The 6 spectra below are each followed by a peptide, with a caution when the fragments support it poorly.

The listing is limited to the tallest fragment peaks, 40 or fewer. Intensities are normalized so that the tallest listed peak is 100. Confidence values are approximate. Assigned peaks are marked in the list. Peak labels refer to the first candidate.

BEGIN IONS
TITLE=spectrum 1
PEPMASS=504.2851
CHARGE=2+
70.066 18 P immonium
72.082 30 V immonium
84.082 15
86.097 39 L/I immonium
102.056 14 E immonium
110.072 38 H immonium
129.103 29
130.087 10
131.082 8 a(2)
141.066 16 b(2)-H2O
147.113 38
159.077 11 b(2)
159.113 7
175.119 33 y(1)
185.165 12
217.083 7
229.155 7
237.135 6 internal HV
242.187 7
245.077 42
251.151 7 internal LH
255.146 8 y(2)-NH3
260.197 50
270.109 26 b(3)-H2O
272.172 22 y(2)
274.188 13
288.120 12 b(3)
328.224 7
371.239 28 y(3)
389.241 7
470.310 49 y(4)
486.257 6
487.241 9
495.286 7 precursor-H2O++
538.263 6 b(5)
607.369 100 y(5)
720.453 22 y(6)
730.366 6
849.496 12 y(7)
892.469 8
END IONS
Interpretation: GTELHVVPR [99%]

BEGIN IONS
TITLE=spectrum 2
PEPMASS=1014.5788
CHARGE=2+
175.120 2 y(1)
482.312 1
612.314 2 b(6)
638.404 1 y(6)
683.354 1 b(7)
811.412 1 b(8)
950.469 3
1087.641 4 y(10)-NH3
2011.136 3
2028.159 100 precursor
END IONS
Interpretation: [+26.0157]-LGGPNFAQIPVNRPVAPVR [35%]

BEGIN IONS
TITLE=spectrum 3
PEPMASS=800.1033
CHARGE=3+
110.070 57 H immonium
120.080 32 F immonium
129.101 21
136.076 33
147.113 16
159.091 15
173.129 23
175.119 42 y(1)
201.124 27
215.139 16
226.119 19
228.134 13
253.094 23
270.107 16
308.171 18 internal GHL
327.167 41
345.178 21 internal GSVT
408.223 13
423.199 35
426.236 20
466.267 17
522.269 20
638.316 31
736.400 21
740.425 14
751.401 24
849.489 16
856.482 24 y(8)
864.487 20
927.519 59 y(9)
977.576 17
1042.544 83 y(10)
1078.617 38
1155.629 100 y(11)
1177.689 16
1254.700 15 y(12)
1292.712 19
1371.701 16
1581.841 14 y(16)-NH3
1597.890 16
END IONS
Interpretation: AADDLGVRGSVTVLDAGGHLLGFR picked at isotope +2 [90%]

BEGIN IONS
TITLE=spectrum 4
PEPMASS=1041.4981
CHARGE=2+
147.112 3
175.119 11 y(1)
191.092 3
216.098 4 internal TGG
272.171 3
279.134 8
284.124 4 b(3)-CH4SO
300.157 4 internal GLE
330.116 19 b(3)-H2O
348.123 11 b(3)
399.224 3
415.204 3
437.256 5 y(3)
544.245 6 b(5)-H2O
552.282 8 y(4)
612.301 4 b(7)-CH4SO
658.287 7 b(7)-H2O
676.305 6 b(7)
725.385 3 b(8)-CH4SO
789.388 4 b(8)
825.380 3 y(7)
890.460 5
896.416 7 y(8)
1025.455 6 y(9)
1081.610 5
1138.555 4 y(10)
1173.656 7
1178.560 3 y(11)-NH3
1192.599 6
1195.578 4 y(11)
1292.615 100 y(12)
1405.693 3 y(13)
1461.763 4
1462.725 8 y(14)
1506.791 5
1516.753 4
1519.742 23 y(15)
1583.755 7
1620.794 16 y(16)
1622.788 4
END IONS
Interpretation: EAM[+15.9949]ITGGLPGLEASADDVYR picked at isotope +1 [99%]

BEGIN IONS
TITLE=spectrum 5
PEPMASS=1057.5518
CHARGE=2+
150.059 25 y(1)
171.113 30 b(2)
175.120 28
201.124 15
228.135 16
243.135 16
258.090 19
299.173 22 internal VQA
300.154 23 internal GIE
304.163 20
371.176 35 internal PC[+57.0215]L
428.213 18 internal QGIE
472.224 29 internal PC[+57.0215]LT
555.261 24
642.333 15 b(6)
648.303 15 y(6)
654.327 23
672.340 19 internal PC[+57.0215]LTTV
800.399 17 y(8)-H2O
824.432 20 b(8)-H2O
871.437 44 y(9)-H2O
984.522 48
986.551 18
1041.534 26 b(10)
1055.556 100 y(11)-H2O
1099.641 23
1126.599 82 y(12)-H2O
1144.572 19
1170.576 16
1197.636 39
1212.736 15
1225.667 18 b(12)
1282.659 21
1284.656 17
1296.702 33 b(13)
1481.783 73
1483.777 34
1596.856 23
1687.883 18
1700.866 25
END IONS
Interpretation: AVPC[+57.0215]LTTVQALAAAVQGIEAM [85%]

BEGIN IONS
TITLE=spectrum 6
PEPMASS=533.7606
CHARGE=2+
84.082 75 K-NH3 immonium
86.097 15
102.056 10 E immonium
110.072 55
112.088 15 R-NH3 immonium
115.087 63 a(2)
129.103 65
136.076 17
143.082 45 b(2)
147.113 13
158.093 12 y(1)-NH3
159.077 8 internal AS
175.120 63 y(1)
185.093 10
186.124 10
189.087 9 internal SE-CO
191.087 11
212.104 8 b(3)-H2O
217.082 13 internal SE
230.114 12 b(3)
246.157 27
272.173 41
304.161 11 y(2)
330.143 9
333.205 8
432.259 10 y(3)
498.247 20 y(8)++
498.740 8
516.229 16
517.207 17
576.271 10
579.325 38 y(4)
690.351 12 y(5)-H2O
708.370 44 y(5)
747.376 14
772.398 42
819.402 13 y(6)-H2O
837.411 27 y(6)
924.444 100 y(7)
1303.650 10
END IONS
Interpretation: AASEEFKER [99%]

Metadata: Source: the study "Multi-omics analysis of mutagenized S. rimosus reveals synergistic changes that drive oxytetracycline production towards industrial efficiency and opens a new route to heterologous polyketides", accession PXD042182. Organism(s): Streptomyces rimosus subsp. rimosus. Digestion of the proteins employed trypsin. Instrument: Q Exactive HF. The peak lists were processed by MaxQuant, which moves fragments of known charge to their 1+ m/z.